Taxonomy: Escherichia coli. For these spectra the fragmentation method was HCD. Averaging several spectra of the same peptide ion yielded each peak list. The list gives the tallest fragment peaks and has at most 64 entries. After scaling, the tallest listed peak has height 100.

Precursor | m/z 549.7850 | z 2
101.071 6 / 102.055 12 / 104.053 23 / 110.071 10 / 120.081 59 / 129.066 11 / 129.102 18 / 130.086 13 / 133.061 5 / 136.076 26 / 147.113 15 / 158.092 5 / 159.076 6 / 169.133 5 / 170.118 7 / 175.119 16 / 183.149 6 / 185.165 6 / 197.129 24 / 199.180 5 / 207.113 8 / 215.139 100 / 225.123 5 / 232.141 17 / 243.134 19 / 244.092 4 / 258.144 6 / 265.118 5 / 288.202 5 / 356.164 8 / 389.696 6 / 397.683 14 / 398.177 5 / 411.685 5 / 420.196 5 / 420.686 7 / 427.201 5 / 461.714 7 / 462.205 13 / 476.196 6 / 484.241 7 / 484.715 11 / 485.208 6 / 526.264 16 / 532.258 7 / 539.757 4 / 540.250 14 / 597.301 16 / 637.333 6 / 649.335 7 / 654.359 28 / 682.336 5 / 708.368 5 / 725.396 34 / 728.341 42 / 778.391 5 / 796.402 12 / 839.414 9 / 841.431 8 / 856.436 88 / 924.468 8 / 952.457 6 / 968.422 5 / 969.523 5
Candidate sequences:
- EIMAPLFQK and a sodium ion in place of a proton (+21.982 Da), position not fixed by the fragments [0.99]
Protein: Ketol-acid reductoisomerase (NADP(+)) (ilvC, P05793) | Organism: Escherichia coli
Fragment matches:
y5	654.36
y6	725.40
y7	856.44
y8	969.52
b2	243.13
y6-NH3	708.37
y7-NH3	839.41
b2-H2O	225.12
b3-H2O	356.16
b4-H2O	427.20
b6-H2O	637.33
a1	102.06
a2	215.14
imm(Q)	101.07
imm(M)	104.05
imm(F)	120.08